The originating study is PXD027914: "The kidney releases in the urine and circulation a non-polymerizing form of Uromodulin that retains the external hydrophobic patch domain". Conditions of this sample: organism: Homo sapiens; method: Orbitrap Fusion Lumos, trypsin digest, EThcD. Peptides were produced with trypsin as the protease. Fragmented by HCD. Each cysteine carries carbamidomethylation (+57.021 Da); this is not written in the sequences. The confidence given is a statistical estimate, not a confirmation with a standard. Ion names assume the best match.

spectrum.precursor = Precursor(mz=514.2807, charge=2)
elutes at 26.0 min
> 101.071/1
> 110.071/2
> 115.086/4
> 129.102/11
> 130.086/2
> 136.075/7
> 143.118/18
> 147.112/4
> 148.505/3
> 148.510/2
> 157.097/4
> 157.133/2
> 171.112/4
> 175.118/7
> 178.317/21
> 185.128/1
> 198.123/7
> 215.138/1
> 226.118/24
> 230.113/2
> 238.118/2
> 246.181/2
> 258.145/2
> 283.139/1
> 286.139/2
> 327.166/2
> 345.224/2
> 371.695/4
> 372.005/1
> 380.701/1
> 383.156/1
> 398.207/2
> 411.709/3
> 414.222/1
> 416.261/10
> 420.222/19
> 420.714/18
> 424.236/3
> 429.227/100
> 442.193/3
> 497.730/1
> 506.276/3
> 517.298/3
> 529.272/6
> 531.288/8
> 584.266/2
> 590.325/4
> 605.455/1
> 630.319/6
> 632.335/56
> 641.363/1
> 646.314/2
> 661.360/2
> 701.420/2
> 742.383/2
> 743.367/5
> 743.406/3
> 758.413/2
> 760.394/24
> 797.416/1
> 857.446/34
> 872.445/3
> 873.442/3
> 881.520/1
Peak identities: y8++ 429.227 | y6 632.335 | y8 857.446 | internal PQ 226.118 | y7 760.394 | y8-H2O++ 420.222 | y8-NH3++ 420.714 | a2 143.118 | y4 416.261 | y5 531.288 | y1 175.118 | internal PQ-CO 198.123 | y7-NH3 743.367 | y7-H2O++ 371.695 | b2 171.112 | internal PQTD 442.193 | y7-H2O 742.383 | internal PQT 327.166 | internal PQTDAA 584.266 | y3 345.224 | internal QT 230.113 | Q immonium 101.071 | y7++ 380.701
Possible peptides:
1. GIPQTDAAVR - secure, 99%
Chemical formula: C43H74N14O15
Monoisotopic mass: 1026.5458 Da
Precursor error: +1.0 ppm
Matched intensity: 73%
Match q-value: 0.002
Precursor neutral mass: 1026.547 Da
Order not fixed by the main ion series: G1-I2, A8-V9